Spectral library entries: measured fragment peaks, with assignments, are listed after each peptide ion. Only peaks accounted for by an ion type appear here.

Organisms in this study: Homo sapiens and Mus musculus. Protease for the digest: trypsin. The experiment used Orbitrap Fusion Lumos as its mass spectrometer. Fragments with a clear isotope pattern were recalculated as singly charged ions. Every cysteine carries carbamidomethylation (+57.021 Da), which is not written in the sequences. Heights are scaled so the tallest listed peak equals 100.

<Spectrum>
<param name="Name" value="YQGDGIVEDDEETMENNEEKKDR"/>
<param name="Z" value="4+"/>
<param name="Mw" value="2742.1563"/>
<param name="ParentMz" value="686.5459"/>
<mz_values>175.1187 290.1479 292.1288 418.2429 546.3403 581.2751 606.2925 634.2834 675.3805 804.4250 817.3535 918.4644 1032.5084 1143.5260 1161.5472 1292.5931 1393.6425 1504.6769 1522.6830</mz_values>
<intensity_values>64 22 19 17 30 36 26 26 25 20 16 48 51 46 54 100 60 33 49</intensity_values>
<annotation>"y1" "y2" "b2" "y3" "y4" "y9²⁺" "a6" "b6" "y5" "y6" "y13-H2O²⁺" "y7" "y8" "y9-H2O" "y9" "y10" "y11" "y12-H2O" "y12"</annotation>
</Spectrum>
Match confidence: confident

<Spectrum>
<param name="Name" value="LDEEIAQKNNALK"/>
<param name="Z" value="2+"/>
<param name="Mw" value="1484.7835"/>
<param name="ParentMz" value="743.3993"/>
<mz_values>129.1023 130.0864 147.1127 200.1037 201.1234 217.0807 229.0943 229.1188 241.0829 245.0772 259.0934 260.1985 354.1685 356.1093 357.1899 358.1618 372.1749 374.1215 413.2180 428.2249 443.7594 445.2816 459.2080 469.1934 487.2059 500.3043 559.3223 629.3395 686.8617 687.4166 798.4484 815.4757 869.4839 886.5126 982.5611 999.5999 1128.6425</mz_values>
<intensity_values>18 11 26 7 21 9 9 55 7 21 29 10 8 6 7 42 6 40 8 8 7 11 9 9 49 6 25 13 10 42 15 26 15 100 10 29 12</intensity_values>
<annotation>"y1-H2O" "y1-NH3" "y1" "internal AQ" "a2" "internal DE-CO" "internal NN" "b2" "internal EE-H2O" "internal DE" "internal EE" "y2" "internal EEI-H2O" "internal DEE-H2O" "internal KNN" "b3" "internal EEI" "internal DEE" "internal NNAL" "internal KNNA" "y8²⁺" "y4" "a4" "b4-H2O" "b4" "y9²⁺" "y5" "y11²⁺" "y12²⁺" "y6" "y7-NH3" "y7" "y8-NH3" "y8" "y9-NH3" "y9" "y10"</annotation>
</Spectrum>
Match confidence: confident